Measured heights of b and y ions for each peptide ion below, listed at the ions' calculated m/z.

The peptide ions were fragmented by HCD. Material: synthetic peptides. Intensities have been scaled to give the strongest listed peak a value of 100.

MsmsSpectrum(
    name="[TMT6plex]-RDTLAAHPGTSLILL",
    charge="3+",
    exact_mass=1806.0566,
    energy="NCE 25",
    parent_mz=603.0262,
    m_z=[132.102, 245.186, 497.785, 603.366, 668.862, 711.404, 725.404, 781.946, 838.488, 994.563],
    intensity=[3, 13, 8, 100, 2, 3, 21, 44, 8, 1],
    assignment=["y1", "y2", "b7^2", "y12^2", "b11^2", "y14^2", "b12^2", "b13^2", "b14^2", "b7"]
)

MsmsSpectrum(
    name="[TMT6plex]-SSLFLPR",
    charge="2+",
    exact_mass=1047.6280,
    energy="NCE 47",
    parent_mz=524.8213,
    m_z=[175.119, 272.172, 317.202, 323.208, 385.256, 404.234, 517.318, 532.324, 645.408, 664.387, 732.440, 777.471],
    intensity=[44, 42, 17, 1, 7, 62, 100, 6, 3, 43, 4, 4],
    assignment=["y1", "y2", "b1", "y5^2", "y3", "b2", "b3", "y4", "y5", "b4", "y6", "b5"]
)

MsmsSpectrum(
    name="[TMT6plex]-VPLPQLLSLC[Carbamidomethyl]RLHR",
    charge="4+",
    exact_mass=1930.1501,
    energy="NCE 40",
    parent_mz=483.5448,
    m_z=[175.119, 291.185, 312.178, 329.239, 371.200, 425.262, 426.291, 427.743, 471.259, 527.801, 539.375, 584.343, 648.372, 696.898, 764.487, 854.478],
    intensity=[36, 2, 4, 100, 2, 4, 17, 3, 10, 17, 62, 20, 17, 13, 6, 2],
    assignment=["y1", "y4^2", "y2", "b1", "y5^2", "y3", "b2", "y6^2", "y7^2", "y8^2", "b3", "y9^2", "y10^2", "y11^2", "b5", "y6"]
)

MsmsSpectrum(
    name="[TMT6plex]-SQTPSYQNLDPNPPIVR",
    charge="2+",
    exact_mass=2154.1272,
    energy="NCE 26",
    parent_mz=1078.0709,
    m_z=[546.308, 792.473, 1363.669, 1609.833],
    intensity=[9, 100, 82, 9],
    assignment=["b3", "y7", "b10", "y14"]
)

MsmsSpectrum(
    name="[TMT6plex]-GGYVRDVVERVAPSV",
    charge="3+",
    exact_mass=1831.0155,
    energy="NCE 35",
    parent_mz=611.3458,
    m_z=[118.086, 205.118, 287.192, 302.171, 344.213, 373.208, 381.727, 439.240, 472.277, 478.282, 488.774, 507.276, 538.309, 602.830, 606.345, 613.846, 628.378, 663.380, 680.880, 730.415, 744.912, 757.420, 773.423, 856.489, 955.557, 1070.584],
    intensity=[10, 16, 3, 93, 5, 14, 45, 79, 4, 6, 13, 44, 29, 31, 31, 4, 15, 3, 4, 2, 4, 100, 3, 18, 16, 15],
    assignment=["y1", "y2", "b1", "y3", "b2", "y4", "b5^2", "b6^2", "y5", "y9^2", "b7^2", "b3", "b8^2", "b9^2", "b4", "y11^2", "y6", "y12^2", "b10^2", "b11^2", "y13^2", "y7", "y14^2", "y8", "y9", "y10"]
)

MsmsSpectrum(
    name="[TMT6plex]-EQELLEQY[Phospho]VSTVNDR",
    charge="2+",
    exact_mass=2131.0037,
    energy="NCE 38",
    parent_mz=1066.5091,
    m_z=[175.119, 290.146, 359.213, 404.189, 487.271, 503.257, 616.314, 691.337, 729.398, 790.405, 842.482, 971.525, 1033.435, 1099.583, 1342.613, 1403.620, 1441.681, 1516.704],
    intensity=[100, 12, 58, 23, 42, 16, 93, 22, 69, 18, 60, 45, 9, 26, 14, 11, 9, 12],
    assignment=["y1", "y2", "b1", "y3", "b2", "y4", "b3", "y6", "b4", "y7", "b5", "b6", "y8", "b7", "b8", "y11", "b9", "y12"]
)

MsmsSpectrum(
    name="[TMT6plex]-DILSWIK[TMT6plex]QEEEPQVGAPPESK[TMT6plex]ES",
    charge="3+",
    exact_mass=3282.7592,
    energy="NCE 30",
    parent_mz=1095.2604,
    m_z=[345.197, 453.243, 458.281, 501.769, 571.365, 657.913, 658.397, 679.382, 721.942, 727.888, 786.464, 850.985, 905.478, 915.506, 957.561, 964.032, 1002.531, 1028.062, 1073.568, 1077.596, 1106.107, 1130.589, 1141.625, 1229.657, 1454.769],
    intensity=[13, 7, 13, 47, 13, 13, 13, 13, 13, 13, 20, 33, 13, 100, 7, 7, 100, 40, 7, 40, 27, 33, 60, 7, 20],
    assignment=["b1", "y6^2", "b2", "y7^2", "b3", "b7^2", "b4", "y4", "b8^2", "y12^2", "b9^2", "b10^2", "y6", "b11^2", "b6", "b12^2", "y7", "b13^2", "y8", "b14^2", "b15^2", "y9", "b16^2", "y10", "y12"]
)

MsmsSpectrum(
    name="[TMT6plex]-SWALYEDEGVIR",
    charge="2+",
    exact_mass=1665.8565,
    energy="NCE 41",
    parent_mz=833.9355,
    m_z=[175.119, 288.203, 317.202, 387.271, 444.293, 503.282, 573.336, 574.319, 687.403, 817.405, 850.466, 979.509, 980.468, 1093.552, 1094.536, 1164.589, 1223.578, 1280.600, 1350.669],
    intensity=[92, 13, 71, 4, 59, 48, 100, 98, 65, 7, 20, 9, 19, 10, 29, 14, 6, 11, 8],
    assignment=["y1", "y2", "b1", "y3", "y4", "b2", "y5", "b3", "b4", "y7", "b5", "b6", "y8", "y9", "b7", "y10", "b8", "b9", "y11"]
)

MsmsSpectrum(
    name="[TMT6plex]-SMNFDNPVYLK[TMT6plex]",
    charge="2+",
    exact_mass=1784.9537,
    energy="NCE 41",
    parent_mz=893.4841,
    m_z=[317.202, 376.276, 448.243, 489.360, 562.286, 652.423, 709.354, 751.492, 824.381, 848.544, 938.424, 962.587, 1035.477, 1134.545, 1297.608, 1338.725],
    intensity=[69, 88, 34, 47, 60, 49, 18, 3, 100, 27, 70, 6, 15, 13, 3, 3],
    assignment=["b1", "y1", "b2", "y2", "b3", "y3", "b4", "y4", "b5", "y5", "b6", "y6", "b7", "b8", "b9", "y9"]
)